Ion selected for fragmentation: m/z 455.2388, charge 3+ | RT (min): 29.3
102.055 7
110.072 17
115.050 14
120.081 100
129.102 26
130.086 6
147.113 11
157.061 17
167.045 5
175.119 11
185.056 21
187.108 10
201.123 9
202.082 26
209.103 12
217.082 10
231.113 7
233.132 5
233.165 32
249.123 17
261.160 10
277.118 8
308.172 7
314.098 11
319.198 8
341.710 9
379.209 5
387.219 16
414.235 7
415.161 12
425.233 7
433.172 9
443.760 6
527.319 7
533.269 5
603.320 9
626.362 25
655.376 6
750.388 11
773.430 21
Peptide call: SNEFLFGIHATK [very strong, 99%]
PTMs: none
Chemical formula: C63H94N16O18
Monoisotopic mass: 1362.6932 Da
Share of listed intensity explained: 70%
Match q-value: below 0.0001
Peak assignments: imm E (102.055); imm H (110.072); imm F (120.081); y1-H2O (129.102); y1-NH3 (130.086); y1 (147.113); b2-NH3 (185.056); b2 (202.082); HA internal (209.103); FL-CO internal (233.165); EF-CO internal (249.123); FL internal (261.160); EF internal (277.118); GIH internal (308.172); b3-NH3 (314.098); y3 (319.198); GIHA internal (379.209); y7²⁺ (387.219); y8²⁺ (443.760); y6 (626.362); y7 (773.430)
Probable second peptide in the scan: KADVLAGVTDVFNGKER (4+), giving y1 (175.119); b4 (414.235); b5 (527.319); y5 (603.320); b7 (655.376); y6 (750.388)

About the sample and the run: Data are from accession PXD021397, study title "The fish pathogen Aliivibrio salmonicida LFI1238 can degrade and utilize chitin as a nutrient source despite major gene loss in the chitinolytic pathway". The sample was sourced from Aliivibrio salmonicida LFI1238. Conditions of this sample: strain: LFI1238; medium: minimal medium with 1% beta-chitin as sole carbon source; time: mid-exponential phase. The digestion used trypsin. MS/MS on Q Exactive, fragmentation by HCD.